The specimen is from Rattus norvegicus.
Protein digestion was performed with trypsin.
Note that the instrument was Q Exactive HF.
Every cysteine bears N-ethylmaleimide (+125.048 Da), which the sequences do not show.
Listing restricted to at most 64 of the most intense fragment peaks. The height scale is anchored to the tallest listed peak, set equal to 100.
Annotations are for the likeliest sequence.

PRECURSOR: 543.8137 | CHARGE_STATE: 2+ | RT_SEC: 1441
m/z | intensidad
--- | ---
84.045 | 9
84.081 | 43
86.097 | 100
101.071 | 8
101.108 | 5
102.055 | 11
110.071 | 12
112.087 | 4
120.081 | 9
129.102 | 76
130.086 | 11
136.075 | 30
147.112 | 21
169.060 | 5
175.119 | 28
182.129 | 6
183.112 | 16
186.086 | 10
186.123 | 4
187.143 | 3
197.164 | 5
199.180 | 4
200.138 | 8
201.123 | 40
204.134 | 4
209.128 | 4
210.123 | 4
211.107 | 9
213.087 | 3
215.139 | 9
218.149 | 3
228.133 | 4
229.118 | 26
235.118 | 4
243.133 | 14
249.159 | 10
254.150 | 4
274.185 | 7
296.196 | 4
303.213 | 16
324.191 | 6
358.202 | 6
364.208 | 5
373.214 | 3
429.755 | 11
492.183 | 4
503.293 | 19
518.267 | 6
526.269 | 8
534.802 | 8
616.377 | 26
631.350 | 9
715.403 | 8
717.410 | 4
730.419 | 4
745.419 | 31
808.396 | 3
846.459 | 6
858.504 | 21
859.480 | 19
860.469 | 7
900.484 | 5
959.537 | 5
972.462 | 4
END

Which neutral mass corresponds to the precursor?
The calculation (m/z − 1.00728) × 2 returns 1085.613 Da.

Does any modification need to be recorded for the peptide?
Negative.

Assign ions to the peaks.
175.119 is y1 | 303.213 is y2 | 503.293 is y4 | 616.377 is y5 | 745.419 is y6 | 373.214 is y6²⁺ | 858.504 is y7 | 429.755 is y7²⁺ | 229.118 is b2 | 364.208 is y6-H2O²⁺ | 211.107 is b2-H2O | 324.191 is b3-H2O | 102.055 is a1 | 201.123 is a2 | 534.802 is p-H2O²⁺ | 215.139 is int. IE-CO | 243.133 is int. IE | 84.045 is imm E-H2O | 84.081 is imm K-NH3 | 86.097 is imm L/I | 101.108 is imm K | 112.087 is imm R-NH3

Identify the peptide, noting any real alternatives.
EVIEIAEKR (99%)

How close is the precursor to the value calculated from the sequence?
Calculated m/z 543.8113 implies an error of +4.4 ppm.

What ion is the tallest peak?
Peak at m/z 86.097, assigned imm L/I: the immonium ion of leucine or isoleucine.